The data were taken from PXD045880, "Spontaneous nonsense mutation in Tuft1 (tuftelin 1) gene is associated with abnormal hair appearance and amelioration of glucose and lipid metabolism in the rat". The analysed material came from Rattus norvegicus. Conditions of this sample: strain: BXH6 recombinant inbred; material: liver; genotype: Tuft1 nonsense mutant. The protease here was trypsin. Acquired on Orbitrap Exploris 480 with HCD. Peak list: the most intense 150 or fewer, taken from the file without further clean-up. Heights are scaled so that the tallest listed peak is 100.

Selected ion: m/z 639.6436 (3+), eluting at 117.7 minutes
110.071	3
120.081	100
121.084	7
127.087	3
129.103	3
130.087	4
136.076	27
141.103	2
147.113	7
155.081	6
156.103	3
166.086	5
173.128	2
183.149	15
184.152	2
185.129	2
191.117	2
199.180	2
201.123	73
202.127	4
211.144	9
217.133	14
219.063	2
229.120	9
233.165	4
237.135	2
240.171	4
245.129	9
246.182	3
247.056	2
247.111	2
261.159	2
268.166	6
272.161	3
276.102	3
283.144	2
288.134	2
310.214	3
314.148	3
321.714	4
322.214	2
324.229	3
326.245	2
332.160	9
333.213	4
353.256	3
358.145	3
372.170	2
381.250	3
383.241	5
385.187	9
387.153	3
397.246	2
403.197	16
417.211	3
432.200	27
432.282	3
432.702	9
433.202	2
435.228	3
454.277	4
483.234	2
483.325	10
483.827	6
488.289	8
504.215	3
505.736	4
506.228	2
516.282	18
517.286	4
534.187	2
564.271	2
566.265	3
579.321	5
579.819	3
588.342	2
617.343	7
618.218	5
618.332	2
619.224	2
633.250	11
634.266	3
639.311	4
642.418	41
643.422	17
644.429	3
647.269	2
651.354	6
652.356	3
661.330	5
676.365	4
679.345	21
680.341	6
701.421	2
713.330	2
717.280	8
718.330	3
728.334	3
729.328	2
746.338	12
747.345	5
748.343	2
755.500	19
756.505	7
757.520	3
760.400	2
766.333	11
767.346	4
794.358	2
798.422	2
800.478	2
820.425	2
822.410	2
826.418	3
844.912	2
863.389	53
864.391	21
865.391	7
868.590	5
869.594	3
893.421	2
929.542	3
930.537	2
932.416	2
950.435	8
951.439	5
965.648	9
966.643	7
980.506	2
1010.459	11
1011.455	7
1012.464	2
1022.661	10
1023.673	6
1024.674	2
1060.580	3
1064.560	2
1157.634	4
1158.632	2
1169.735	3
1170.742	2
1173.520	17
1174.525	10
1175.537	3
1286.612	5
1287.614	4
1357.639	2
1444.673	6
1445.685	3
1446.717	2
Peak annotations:
* 110.071 = H immonium
* 120.081 = F immonium
* 121.084 = F immonium M+1
* 129.103 = y1-H2O
* 130.087 = y1-NH3
* 136.076 = Y immonium
* 147.113 = y1
* 183.149 = internal IP-CO
* 184.152 = internal IP-CO M+1
* 185.129 = internal AI
* 201.123 = a2
* 202.127 = a2 M+1
* 211.144 = internal IP
* 217.133 = internal PF-CO
* 219.063 = internal PC[+45.9877]-CO
* 229.120 = b2
* 237.135 = internal HV
* 245.129 = internal PF
* 246.182 = y2
* 247.056 = internal PC[+45.9877]
* 272.161 = internal SAI
* 314.148 = internal PFS-H2O
* 332.160 = internal PFS
* 372.170 = internal YAH
* 383.241 = y3
* 403.197 = internal PFSA
* 432.200 = y7++
* 432.702 = y7++ M+1
* 433.202 = y7++ M+2
* 435.228 = internal SAIY
* 454.277 = y4
* 505.736 = y8++
* 516.282 = internal PFSAI
* 517.286 = internal PFSAI M+1
* 617.343 = y5
* 618.218 = internal PC[+45.9877]YAH
* 619.224 = internal PC[+45.9877]YAH M+1
* 679.345 = internal PFSAIY
* 766.333 = y6
* 844.912 = y14++
* 863.389 = y7
* 864.391 = y7 M+1
* 865.391 = y7 M+2
* 1010.459 = y8
* 1011.455 = y8 M+1
* 1012.464 = y8 M+2
* 1173.520 = y9
* 1174.525 = y9 M+1
* 1175.537 = y9 M+2
* 1286.612 = y10
* 1287.614 = y10 M+1
* 1357.639 = y11
* 1444.673 = y12
* 1445.685 = y12 M+1
Best match: DIPFSAIYFPC[+45.9877]YAHVK, probability 99%
Chemical formula: C92H129N19O22S2; Calculated mass: 1915.9001 Da; Precursor error: +4.6 ppm; Matched intensity: 59%; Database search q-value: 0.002; Protein match: Electrogenic aspartate/glutamate antiporter SLC25A13, mitochondrial (Slc25a13, F1LZW6); Observed mass: 1915.909 Da